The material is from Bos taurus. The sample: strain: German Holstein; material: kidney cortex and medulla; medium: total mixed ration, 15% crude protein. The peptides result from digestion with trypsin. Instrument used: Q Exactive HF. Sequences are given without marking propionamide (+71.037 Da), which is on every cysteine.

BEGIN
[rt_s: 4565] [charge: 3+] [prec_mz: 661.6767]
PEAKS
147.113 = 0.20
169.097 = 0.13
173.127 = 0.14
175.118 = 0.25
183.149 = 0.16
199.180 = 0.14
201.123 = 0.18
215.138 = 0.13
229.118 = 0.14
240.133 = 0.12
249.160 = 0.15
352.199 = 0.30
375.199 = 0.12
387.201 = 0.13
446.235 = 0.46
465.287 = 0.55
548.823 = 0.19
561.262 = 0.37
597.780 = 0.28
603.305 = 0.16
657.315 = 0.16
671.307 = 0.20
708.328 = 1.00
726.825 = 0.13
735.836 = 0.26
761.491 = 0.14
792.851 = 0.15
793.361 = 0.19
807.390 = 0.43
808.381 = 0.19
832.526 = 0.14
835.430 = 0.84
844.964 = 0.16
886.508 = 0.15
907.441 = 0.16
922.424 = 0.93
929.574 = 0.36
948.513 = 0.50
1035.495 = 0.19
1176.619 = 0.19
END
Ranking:
1) TIHLPSGEILDVFDAAER [0.99]
Calculated mass: 1982.0109 Da
Precursor mass error: -1.3 ppm
Share of listed intensity explained: 54%
Cleavages seen: 11 of 17
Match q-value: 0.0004
Organism: Bos taurus
Neutral mass: 1982.008 Da
Termini: one end was not made by the enzyme
Identified fragments: {"708.33": "y6+", "922.42": "y8+", "835.43": "b8+", "948.51": "b9+", "446.24": "y4+", "807.39": "y7+", "561.26": "y5+", "352.20": "b3+", "175.12": "y1+", "1176.62": "b11+", "201.12": "int. LD-CO", "229.12": "int. LD", "215.14": "b2+", "375.20": "y3+"}